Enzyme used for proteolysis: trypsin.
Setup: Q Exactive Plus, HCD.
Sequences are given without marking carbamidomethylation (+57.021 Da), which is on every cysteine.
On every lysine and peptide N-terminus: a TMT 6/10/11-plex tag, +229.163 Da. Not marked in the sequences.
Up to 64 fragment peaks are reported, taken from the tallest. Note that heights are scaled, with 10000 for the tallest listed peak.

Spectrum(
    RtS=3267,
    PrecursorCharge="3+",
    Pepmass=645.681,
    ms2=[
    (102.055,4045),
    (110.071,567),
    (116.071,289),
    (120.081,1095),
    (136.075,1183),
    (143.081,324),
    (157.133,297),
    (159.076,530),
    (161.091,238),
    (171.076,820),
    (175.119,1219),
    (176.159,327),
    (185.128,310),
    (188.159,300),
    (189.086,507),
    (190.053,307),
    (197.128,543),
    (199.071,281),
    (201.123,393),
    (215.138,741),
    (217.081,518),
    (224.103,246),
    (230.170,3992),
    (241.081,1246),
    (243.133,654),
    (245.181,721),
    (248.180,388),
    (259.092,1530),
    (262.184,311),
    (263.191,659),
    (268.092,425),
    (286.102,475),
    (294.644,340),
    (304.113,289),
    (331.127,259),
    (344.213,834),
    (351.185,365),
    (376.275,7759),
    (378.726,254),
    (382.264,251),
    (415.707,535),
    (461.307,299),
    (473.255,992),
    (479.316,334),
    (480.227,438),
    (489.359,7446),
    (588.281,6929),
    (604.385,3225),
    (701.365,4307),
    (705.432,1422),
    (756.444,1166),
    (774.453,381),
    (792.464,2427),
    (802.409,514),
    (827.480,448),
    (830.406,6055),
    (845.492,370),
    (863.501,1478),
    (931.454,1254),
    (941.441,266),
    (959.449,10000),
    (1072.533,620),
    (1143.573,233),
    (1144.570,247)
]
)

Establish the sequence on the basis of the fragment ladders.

Charge 3+ and m/z 645.681 put the neutral mass of the precursor at 1934.021 Da.

y ladder as read from the C-terminus, with water plus a proton (19.018) as the base:
y1 376.275: +357.257 = K(+229.16)
y2 489.359: +113.084 = L/I
y3 604.385: +115.026 = D
y4 705.432: +101.047 = T
y5 792.464: +87.032 = S
y6 863.501: +71.037 = A
Subtract the last y ion from the whole peptide (MH+): 1071.53 = a gap of unknown composition

b ions read from the N-terminal end; the starting point is a proton (1.007):
b1 344.213: +343.206 = N with the terminal +229.16
b2 473.255: +129.042 = E
b3 588.281: +115.026 = D
b4 701.365: +113.084 = L/I
b5 830.406: +129.041 = E
b6 959.449: +129.043 = E
b7 1072.533: +113.084 = L/I
b8 1143.573: +71.040 = A

Peptide: NEDLEEIASTDLK | calculated mass: 1934.025 Da. The steps do not tell L from I, so the letters chosen there are not shown by the ladders.

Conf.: 0.99
Assigned peaks: 102.055 -> E immonium | 157.133 -> internal IA-CO | 159.076 -> internal AS | 161.091 -> internal ST-CO | 171.076 -> internal ST-H2O | 185.128 -> internal IA | 189.086 -> internal ST | 199.071 -> internal TD-H2O | 215.138 -> internal LE-CO | 217.081 -> internal TD | 230.170 -> whole tag | 241.081 -> internal EE-H2O | 243.133 -> internal LE | 245.181 -> y2 2+ | 259.092 -> internal EE | 286.102 -> internal STD-H2O | 304.113 -> internal STD | 344.213 -> b1 | 376.275 -> y1 | 473.255 -> b2 | 489.359 -> y2 | 588.281 -> b3 | 604.385 -> y3 | 701.365 -> b4 | 705.432 -> y4 | 774.453 -> y5-H2O | 792.464 -> y5 | 802.409 -> a5 | 830.406 -> b5 | 845.492 -> y6-H2O | 863.501 -> y6 | 931.454 -> a6 | 941.441 -> b6-H2O | 959.449 -> b6 | 1072.533 -> b7 | 1143.573 -> b8 | 1144.570 -> b8 isotope